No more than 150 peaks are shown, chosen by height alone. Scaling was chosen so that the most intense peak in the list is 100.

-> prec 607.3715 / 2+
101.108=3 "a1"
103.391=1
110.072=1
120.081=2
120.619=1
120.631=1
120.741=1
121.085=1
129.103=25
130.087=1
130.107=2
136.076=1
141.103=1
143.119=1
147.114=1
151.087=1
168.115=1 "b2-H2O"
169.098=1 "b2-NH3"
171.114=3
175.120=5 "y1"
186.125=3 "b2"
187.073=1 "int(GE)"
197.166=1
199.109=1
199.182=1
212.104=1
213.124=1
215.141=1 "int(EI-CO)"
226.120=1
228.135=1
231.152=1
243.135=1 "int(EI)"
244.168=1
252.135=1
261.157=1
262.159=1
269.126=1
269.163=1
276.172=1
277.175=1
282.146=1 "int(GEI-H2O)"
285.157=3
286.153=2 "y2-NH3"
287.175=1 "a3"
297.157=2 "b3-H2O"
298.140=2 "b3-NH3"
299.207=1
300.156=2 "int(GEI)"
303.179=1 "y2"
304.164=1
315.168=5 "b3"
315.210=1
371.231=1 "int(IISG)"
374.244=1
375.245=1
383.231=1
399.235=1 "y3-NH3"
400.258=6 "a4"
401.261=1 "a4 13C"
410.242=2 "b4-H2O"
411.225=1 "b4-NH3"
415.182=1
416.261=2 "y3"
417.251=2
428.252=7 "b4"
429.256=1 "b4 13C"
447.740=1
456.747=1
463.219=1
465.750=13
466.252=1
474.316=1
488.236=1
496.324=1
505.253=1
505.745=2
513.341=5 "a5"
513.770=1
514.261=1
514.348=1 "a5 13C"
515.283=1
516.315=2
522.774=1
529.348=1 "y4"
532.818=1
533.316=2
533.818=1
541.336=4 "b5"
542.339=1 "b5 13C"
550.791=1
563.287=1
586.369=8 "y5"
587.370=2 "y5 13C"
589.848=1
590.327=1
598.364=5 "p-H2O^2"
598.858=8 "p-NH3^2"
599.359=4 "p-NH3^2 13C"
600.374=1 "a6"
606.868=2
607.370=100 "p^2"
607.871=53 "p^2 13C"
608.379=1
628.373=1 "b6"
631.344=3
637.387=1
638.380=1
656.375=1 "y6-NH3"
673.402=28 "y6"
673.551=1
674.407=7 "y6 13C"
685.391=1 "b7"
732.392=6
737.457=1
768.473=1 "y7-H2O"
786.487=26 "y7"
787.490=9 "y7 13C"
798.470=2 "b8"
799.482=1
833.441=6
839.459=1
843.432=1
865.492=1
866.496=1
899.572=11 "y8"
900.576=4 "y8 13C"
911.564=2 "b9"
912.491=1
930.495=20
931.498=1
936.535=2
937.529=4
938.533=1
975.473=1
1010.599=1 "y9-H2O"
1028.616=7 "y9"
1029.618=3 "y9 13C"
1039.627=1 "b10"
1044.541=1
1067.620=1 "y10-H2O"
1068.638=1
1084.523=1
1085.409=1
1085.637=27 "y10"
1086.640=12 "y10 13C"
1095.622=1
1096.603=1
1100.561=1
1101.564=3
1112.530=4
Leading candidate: KGEIISGIIQR
How sure: 99%
PTMs: none; Formula: C53H96N16O16; Mass error: +7.8 ppm; Matched intensity: 71%; Bond coverage: 10 of 10; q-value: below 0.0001; Protein match: Transcription termination/antitermination protein NusA (nusA, A0A4P6HLR2); Protein positions: 135-145; Neutral mass: 1212.728 Da; Residues the ladder does not order: none
Further peaks fit a co-eluting peptide: LGNPTTDVLER [z=2] - b2 171.114, b3 285.157, y2 304.164, y3 417.251, y4 516.315, y5 631.344, y6 732.392, y7 833.441, y8 930.495, y9 1044.541, y10 1101.564

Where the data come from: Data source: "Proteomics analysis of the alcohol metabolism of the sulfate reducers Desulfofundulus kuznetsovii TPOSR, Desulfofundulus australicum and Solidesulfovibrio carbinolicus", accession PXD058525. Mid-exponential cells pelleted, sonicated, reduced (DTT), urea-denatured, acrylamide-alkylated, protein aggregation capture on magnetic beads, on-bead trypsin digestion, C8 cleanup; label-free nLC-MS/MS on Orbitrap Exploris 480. For digestion, trypsin was used. Acquired on Orbitrap Exploris 480 with HCD.